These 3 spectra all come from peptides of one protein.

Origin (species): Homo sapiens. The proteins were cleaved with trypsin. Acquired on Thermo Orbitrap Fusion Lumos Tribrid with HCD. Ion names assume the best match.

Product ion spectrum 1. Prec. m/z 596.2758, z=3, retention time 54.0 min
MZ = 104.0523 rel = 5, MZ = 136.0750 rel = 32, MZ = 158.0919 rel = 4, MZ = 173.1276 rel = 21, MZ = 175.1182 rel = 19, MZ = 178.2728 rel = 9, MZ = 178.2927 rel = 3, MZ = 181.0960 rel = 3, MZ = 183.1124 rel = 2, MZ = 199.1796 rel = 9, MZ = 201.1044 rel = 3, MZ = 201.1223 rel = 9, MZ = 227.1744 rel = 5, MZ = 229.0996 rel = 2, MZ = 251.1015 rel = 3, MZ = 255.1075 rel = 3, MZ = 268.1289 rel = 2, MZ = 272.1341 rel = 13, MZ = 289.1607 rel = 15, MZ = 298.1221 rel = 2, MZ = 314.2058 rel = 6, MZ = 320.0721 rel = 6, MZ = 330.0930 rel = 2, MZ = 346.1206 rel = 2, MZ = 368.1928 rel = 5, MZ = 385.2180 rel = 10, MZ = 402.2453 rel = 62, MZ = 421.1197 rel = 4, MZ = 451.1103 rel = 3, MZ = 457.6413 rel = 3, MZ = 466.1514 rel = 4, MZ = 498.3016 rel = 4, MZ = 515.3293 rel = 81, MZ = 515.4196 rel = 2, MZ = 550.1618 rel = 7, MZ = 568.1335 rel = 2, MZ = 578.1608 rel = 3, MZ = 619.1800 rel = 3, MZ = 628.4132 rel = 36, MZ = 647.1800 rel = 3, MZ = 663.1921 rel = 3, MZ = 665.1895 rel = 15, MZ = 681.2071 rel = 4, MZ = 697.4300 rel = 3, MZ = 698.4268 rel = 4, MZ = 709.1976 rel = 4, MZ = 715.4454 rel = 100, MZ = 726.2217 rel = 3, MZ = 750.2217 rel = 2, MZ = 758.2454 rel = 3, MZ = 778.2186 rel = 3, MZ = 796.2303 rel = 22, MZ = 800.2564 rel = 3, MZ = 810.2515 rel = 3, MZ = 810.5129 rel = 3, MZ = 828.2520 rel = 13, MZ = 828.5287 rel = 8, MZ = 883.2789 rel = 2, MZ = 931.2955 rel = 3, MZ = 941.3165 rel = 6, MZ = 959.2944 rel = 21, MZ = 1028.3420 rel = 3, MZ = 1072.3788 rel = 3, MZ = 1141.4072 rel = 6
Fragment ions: y1 +R 175.1182, y2 +N 289.1607, y3 +L 402.2453, y4 +I 515.3293, y5 +L 628.4132, y6 +S 715.4454, y7 +L 828.5287, b2 +MP 229.0996, b3 +C[Cysteinyl] 451.1103, b5 +TE 681.2071, b6 +D 796.2303, b7 +Y 959.2944, b8 +L 1072.3788, y1-NH3 158.0919, y2-NH3 272.1341, y3-NH3 385.2180, y4-NH3 498.3016, y6-H2O 697.4300, y7-H2O 810.5129, b5-H2O 663.1921, b6-H2O 778.2186, b9-H2O 1141.4072, a2 201.1044, a7 931.2955, internal-LS-CO 173.1276, internal-LS-H2O 183.1124, internal-LI-CO 199.1796, internal-LS 201.1223, internal-LI 227.1744, internal-LSL 314.2058, internal-PC[Cysteinyl] 320.0721, internal-PC[Cysteinyl]T 421.1197, internal-PC[Cysteinyl]TE 550.1618, internal-C[Cysteinyl]TED 568.1335, internal-PC[Cysteinyl]TED 665.1895, internal-PC[Cysteinyl]TEDY 828.2520, M immonium 104.0523, Y immonium 136.0750
Best hit: MPC[Cysteinyl]TEDYLSLILNR (confidence 90%)

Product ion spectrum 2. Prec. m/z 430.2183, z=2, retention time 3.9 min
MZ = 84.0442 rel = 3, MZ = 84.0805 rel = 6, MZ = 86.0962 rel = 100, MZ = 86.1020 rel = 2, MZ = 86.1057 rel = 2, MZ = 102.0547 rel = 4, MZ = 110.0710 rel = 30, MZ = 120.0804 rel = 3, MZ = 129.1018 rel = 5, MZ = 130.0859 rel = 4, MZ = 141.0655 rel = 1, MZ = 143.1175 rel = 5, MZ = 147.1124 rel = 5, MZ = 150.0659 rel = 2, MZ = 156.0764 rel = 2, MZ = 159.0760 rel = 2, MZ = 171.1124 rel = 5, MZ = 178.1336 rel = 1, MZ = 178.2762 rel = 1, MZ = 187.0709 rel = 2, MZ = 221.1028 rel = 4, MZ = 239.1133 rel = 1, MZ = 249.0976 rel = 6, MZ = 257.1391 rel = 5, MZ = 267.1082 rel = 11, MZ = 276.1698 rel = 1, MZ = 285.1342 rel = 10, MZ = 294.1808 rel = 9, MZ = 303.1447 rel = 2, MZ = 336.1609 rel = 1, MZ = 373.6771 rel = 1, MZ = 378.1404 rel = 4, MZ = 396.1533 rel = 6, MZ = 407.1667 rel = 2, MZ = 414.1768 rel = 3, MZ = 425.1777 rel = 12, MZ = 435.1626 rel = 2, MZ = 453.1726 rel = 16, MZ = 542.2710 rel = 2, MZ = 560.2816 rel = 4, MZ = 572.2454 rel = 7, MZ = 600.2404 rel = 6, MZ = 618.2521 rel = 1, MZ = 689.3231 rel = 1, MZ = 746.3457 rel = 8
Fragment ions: y1 +K 147.1124, y2 +F 294.1808, y4 +EH 560.2816, y5 +E 689.3231, y6 +G 746.3457, y6^2 373.6771, b2 +LG 171.1124, y1-H2O 129.1018, y1-NH3 130.0859, y2-H2O 276.1698, y4-H2O 542.2710, y5-H2O^2 336.1609, a2 143.1175, internal-GE-CO 159.0760, internal-GE 187.0709, internal-EH-CO 239.1133, internal-EH-H2O 249.0976, internal-HF-CO 257.1391, internal-EH 267.1082, internal-HF 285.1342, internal-EEH-H2O 378.1404, internal-EEH 396.1533, internal-EHF 414.1768, internal-GEEH 453.1726, E-H2O immonium 84.0442, K-NH3 immonium 84.0805, L/I immonium 86.0962, E immonium 102.0547, H immonium 110.0710, F immonium 120.0804
Best hit: LGEEHFK (confidence 98%)

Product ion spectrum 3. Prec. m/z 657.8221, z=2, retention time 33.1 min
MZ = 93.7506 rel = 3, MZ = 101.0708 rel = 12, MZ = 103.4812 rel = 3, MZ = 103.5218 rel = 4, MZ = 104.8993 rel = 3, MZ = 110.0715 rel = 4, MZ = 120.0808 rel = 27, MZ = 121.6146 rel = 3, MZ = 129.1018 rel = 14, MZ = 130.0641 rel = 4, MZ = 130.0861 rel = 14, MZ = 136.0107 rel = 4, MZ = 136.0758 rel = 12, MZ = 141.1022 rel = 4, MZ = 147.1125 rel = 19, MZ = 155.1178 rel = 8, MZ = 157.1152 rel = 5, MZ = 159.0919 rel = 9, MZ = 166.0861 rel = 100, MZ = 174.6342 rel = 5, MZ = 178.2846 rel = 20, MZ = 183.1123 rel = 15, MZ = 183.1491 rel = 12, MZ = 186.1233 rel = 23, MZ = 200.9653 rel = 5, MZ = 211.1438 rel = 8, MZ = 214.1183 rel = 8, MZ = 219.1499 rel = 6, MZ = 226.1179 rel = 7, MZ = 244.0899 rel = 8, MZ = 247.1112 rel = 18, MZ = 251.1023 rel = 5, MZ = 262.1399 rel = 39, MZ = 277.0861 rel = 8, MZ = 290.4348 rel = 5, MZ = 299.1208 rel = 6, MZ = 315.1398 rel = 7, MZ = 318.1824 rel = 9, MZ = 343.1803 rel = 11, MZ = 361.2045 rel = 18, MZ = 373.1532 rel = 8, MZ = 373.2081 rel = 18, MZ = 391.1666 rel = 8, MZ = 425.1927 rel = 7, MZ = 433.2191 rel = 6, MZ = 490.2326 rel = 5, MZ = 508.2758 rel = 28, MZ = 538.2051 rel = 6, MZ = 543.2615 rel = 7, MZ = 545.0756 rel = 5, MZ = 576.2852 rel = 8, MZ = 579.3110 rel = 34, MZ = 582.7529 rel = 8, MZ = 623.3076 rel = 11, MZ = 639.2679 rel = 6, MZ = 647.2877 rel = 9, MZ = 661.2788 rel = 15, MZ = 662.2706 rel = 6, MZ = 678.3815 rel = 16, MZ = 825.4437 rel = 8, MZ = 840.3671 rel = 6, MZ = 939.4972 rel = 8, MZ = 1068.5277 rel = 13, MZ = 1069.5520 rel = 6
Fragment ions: y1 +K 147.1125, y2 +D 262.1399, y3 +V 361.2045, y4 +F 508.2758, y5 +A 579.3110, y6 +V 678.3815, y7 +F 825.4437, y8 +N 939.4972, y9 +E 1068.5277, b2 +VM[Oxidation] 247.1112, y1-H2O 129.1018, y1-NH3 130.0861, b2-CH4SO 183.1123, internal-FVA 318.1824, internal-ENFV 490.2326, F immonium 120.0808
Best hit: VM[Oxidation]ENFVAFVDK (confidence 99%)

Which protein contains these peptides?
Albumin (ALB, P02769, Bos taurus).

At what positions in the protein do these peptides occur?
LGEEHFK (38-44), MPCTEDYLSLILNR (469-482), VMENFVAFVDK (570-580).

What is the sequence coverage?
5% coverage, from 32 of 607 residues.